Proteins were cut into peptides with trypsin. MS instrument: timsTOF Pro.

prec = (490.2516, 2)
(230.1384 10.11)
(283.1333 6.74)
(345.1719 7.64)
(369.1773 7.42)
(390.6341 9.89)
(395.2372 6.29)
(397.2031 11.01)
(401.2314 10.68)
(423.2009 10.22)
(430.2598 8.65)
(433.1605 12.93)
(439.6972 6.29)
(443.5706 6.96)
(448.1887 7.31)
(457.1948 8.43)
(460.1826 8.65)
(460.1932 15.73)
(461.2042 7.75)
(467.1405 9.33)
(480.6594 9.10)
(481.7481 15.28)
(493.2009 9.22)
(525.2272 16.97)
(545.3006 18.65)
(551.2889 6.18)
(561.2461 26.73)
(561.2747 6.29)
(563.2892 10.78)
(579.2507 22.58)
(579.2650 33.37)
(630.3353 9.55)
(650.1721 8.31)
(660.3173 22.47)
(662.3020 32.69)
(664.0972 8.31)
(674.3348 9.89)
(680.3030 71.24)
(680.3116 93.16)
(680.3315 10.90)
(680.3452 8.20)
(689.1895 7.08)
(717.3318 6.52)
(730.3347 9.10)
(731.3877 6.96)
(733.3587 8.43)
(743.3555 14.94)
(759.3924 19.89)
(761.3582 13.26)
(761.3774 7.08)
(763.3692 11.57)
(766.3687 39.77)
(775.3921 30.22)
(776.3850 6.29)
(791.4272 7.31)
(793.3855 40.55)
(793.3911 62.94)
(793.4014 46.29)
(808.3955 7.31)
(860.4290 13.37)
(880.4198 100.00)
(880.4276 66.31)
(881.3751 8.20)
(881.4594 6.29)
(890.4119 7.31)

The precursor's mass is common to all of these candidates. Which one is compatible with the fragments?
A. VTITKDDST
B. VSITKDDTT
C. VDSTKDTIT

The answer is VSITKDDTT, option B.

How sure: 0.99
Fragment ions:
ion	m/z
y5	579.2650
y6	680.3116
y7	793.3911
y7++	397.2031
y8	880.4276
b7	759.3924
b8	860.4290
y4-H2O	433.1605
y5-H2O	561.2461
y6-H2O	662.3020
y7-H2O	775.3921